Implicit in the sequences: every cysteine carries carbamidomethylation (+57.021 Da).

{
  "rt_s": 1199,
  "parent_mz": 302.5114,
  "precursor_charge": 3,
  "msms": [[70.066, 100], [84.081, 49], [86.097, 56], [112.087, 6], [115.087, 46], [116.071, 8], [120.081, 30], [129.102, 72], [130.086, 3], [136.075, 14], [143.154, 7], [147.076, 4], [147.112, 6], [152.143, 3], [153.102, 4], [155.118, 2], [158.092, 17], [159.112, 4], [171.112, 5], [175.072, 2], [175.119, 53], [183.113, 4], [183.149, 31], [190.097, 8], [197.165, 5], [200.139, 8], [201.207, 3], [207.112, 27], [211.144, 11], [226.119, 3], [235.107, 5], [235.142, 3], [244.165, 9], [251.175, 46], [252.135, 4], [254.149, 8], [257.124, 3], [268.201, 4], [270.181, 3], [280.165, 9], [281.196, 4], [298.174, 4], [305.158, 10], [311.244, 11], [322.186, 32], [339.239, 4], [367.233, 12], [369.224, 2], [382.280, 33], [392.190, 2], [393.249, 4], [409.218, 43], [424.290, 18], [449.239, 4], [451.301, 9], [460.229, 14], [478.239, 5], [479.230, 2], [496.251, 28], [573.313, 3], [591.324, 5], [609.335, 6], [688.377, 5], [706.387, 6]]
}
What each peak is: 175.119 y1, 322.186 y2, 409.218 y3, 496.251 y4, 609.335 y5, 706.387 y6, 200.139 b2, 158.092 y1-17, 305.158 y2-17, 392.190 y3-17, 478.239 y4-18, 591.324 y5-18, 688.377 y6-18, 183.113 b2-17, 280.165 b3-17, 393.249 b4-17, 147.076 int SS-28, 175.072 int SS, 183.149 int PL-28, 207.112 int SF-28, 211.144 int PL, 235.107 int SF, 298.174 int PLS, 339.239 int KPL, 70.066 imm P, 84.081 imm K-17, 86.097 imm L/I, 112.087 imm R-17, 120.081 imm F
Peptide call: AKPLSSFR
Probability correct: 98%
Not ruled out: none found
PTMs: none; Chemical formula: C41H68N12O11; Monoisotopic mass: 904.5131 Da; Precursor mass error: -0.7 ppm; Backbone bonds with an ion: 6 of 7; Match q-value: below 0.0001

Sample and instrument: The material is from Schistosoma mansoni. Protein cleavage by trypsin.